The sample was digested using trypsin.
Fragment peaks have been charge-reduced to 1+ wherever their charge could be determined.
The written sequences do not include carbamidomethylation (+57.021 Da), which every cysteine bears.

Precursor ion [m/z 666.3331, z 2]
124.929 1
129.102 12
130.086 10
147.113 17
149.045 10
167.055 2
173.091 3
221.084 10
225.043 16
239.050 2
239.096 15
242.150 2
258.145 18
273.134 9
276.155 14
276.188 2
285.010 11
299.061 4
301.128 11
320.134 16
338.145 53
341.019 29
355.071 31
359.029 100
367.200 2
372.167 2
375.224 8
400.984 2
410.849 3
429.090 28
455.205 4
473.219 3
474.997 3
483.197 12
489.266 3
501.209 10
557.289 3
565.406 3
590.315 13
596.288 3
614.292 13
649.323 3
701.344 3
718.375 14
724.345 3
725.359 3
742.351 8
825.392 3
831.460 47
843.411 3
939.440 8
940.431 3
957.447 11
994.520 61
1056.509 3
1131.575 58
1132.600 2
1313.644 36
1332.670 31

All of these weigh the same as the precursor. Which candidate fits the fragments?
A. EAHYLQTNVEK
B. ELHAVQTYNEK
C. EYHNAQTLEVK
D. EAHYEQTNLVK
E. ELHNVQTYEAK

A: EAHYLQTNVEK. Totals of matched b and y ions: 15 for A, 3 for B, 3 for C, 6 for D and 1 for E.

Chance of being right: 0.99
What each peak is: 129.102 = y1-H2O, 130.086 = y1-NH3, 147.113 = y1, 173.091 = a2, 242.150 = int LQ, 258.145 = y2-H2O, 273.134 = int HY-CO, 276.155 = y2, 301.128 = int HY, 320.134 = b3-H2O, 338.145 = b3, 372.167 = int AHY, 375.224 = y3, 483.197 = b4-H2O, 489.266 = y4, 501.209 = b4, 557.289 = y9-H2O²⁺, 590.315 = y5, 596.288 = b5-H2O, 614.292 = b5, 701.344 = y6-NH3, 718.375 = y6, 724.345 = b6-H2O, 742.351 = b6, 825.392 = b7-H2O, 831.460 = y7, 939.440 = b8-H2O, 957.447 = b8, 994.520 = y8, 1056.509 = b9, 1131.575 = y9